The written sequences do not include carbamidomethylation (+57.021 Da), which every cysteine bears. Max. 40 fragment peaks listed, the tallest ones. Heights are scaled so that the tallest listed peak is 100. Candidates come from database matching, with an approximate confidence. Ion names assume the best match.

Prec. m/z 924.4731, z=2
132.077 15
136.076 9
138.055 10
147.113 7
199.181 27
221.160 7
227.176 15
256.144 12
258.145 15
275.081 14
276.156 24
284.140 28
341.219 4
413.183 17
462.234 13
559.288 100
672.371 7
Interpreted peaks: 147.113 (y1 +K), 276.156 (y2 +E), 462.234 (y3 +W), 559.288 (y4 +P), 672.371 (y5 +I), 227.176 (b2 +IL), 341.219 (b3 +N), 258.145 (y2-H2O), 199.181 (a2), 256.144 (int PW-CO), 275.081 (int NC), 284.140 (int PW), 413.183 (int PWE), 136.076 (Y immonium)
Best hit: ILNCNADVYLIPWEK
Estimated confidence: almost certain, 99%
Modified residues: only the fixed ones
Calculated monoisotopic mass: 1846.9288 Da
Intensity explained: 90%
Backbone bonds with an ion: 7 of 14
Protein's organism: Equus caballus
Observed mass: 1846.932 Da
Cleavage: one end was not made by the enzyme
Order taken from the database: C4-L10

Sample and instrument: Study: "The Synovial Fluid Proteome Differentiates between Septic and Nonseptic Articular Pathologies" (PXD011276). The sample was obtained from Equus caballus. Recorded for this sample: material: synovial fluid; health: osteoarthritis; extract: ProteoMiner low-abundance protein enrichment, on-bead tryptic digest. Protease: trypsin. Instrument for these spectra: Q Exactive.